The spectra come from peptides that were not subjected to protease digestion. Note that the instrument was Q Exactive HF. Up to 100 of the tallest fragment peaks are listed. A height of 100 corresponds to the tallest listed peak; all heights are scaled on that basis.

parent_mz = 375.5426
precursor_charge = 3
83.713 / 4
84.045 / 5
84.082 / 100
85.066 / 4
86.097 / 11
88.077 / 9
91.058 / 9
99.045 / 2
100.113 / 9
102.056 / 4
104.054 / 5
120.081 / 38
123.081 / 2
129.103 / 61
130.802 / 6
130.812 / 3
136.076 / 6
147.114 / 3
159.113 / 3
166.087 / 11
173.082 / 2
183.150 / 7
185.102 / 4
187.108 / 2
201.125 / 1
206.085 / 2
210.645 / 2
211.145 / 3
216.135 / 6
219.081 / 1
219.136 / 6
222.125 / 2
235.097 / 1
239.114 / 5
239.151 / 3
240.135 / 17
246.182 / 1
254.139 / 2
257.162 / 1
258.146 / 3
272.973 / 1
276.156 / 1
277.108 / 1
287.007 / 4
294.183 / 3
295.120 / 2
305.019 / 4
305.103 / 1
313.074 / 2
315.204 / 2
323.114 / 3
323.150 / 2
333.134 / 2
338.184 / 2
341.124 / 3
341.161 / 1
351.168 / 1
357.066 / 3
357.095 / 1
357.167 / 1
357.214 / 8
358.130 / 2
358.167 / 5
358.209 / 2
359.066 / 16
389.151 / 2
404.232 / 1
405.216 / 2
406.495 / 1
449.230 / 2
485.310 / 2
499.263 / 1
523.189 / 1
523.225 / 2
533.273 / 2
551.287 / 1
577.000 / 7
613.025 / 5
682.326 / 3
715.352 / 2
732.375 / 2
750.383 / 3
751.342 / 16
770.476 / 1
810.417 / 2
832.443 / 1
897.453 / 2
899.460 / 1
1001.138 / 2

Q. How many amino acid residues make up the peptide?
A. 9 residues in total.

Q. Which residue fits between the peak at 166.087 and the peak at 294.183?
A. Taking the difference yields 128.096, in agreement with lysine (K), residue mass 128.095.

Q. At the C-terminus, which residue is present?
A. Residue: phenylalanine (F).

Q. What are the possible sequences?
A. KVSKMEQKF (very high, 99%)

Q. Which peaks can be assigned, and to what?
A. 84.082 -> K-NH3 immonium; 120.081 -> F immonium; 166.087 -> y_1; 104.054 -> M immonium; 84.045 -> E-H2O immonium; 102.056 -> E immonium; 294.183 -> y_2; 682.326 -> y_5; 211.145 -> b_2-NH3; 533.273 -> y_4-H2O; 897.453 -> y_7; 405.216 -> y_3-NH3; 315.204 -> b_3; 810.417 -> y_6; 449.230 -> y_7++; 551.287 -> y_4; 404.232 -> y_3-H2O